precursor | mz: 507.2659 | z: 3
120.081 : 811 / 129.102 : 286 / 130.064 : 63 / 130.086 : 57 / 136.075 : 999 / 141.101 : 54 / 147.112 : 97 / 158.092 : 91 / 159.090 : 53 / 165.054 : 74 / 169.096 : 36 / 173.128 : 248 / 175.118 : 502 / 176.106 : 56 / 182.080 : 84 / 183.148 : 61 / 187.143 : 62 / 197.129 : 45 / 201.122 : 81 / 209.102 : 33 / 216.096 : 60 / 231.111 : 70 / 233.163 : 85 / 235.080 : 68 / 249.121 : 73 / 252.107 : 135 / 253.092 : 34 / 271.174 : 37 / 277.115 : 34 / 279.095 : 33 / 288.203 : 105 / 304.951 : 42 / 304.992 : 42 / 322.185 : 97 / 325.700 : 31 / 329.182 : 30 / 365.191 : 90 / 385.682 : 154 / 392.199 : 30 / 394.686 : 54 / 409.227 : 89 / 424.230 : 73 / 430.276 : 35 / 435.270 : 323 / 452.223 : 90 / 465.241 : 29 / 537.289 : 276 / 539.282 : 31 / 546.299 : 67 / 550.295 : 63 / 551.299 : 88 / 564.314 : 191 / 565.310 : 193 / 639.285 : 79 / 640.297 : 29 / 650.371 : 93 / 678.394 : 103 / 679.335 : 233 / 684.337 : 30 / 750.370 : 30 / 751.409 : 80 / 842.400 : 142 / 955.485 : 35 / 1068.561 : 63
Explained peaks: y1+ +R at 175.118, y2+ +I at 288.203, y3+ +F at 435.270, y4+ +E at 564.314, y5+ +D at 679.335, y6+ +Y at 842.400, y7+ +L at 955.485, y8+ +L at 1068.561, b2+ +SL at 201.122, b4+ +NH at 452.223, b5+ +L at 565.310, b6+ +L at 678.394, y1-NH3+ at 158.092, y2-NH3+ at 271.174, y4-H2O+ at 546.299, a2+ at 173.128, a4+ at 424.230, internal-EF-CO at 249.121, internal-NH at 252.107, internal-EF at 277.115, internal-YD at 279.095, internal-LNH at 365.191, imm. F at 120.081, imm. Y at 136.075
Top candidate: SLNHLLYDEFIR
Conf.: very high
Modifications: none | Calculated monoisotopic mass: 1518.7831 Da | Precursor error: -4.7 ppm | Share of listed intensity explained: 63% | Bonds covered: 9 of 11 | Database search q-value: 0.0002 | From protein: DNA-dependent protein kinase catalytic subunit (Prkdc, P97313) | Organism: Mus musculus

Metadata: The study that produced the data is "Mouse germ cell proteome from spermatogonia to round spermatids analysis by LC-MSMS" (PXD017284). Taxonomy: Mus musculus. The sample: material: male germ cells; fraction: fraction 3. Digestion protease: trypsin. The peptide ions were fragmented by HCD; the mass spectrometer was Q Exactive HF.